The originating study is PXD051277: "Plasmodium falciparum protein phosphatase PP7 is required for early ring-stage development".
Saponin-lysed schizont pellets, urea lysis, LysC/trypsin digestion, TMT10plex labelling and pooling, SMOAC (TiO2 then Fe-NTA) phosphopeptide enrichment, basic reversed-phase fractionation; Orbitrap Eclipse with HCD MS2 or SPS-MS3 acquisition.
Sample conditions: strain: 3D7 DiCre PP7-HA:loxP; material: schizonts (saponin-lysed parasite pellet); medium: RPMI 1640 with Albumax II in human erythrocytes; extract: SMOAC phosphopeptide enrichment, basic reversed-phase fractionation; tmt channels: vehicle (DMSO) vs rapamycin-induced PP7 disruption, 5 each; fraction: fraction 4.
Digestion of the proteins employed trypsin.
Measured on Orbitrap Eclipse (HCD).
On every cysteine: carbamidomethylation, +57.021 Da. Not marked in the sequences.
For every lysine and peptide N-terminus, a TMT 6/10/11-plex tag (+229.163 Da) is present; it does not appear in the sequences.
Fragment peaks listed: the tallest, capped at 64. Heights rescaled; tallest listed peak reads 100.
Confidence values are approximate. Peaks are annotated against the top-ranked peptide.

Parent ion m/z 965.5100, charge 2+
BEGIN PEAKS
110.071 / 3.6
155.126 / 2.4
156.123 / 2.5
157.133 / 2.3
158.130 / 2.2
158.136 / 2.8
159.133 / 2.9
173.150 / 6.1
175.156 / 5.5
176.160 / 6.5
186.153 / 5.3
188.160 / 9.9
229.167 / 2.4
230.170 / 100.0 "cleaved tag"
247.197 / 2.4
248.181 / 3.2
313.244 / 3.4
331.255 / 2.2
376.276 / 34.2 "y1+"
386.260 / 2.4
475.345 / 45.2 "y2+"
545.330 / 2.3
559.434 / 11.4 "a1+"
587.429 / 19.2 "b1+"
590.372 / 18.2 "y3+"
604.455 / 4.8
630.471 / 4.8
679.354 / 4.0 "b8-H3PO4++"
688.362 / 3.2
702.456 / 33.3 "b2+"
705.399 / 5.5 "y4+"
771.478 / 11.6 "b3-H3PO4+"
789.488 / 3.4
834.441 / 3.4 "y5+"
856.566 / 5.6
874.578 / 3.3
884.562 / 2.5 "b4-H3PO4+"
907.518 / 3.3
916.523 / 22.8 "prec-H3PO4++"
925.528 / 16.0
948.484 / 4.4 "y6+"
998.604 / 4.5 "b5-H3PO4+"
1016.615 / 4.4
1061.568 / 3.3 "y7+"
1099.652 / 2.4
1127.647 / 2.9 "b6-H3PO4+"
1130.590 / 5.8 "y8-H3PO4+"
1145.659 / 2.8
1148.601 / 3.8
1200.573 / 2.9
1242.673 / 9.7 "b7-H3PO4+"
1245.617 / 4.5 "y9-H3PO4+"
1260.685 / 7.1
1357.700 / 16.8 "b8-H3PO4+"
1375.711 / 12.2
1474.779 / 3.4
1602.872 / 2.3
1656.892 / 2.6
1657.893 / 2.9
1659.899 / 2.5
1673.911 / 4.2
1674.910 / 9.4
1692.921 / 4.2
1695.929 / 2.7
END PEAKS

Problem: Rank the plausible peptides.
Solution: KDS[+79.9663]LNEDDVK
Estimated probability: 0.99
Not ruled out: none close

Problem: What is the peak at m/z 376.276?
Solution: m/z 376.276: y1+, the last residue (K), charge 1+.

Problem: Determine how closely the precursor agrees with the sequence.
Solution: Calculation gives m/z 965.5105, hence an error of -0.5 ppm.

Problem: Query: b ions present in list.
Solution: b1 and b2.

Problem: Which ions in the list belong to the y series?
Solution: y1, y2, y3, y4, y5, y6 and y7.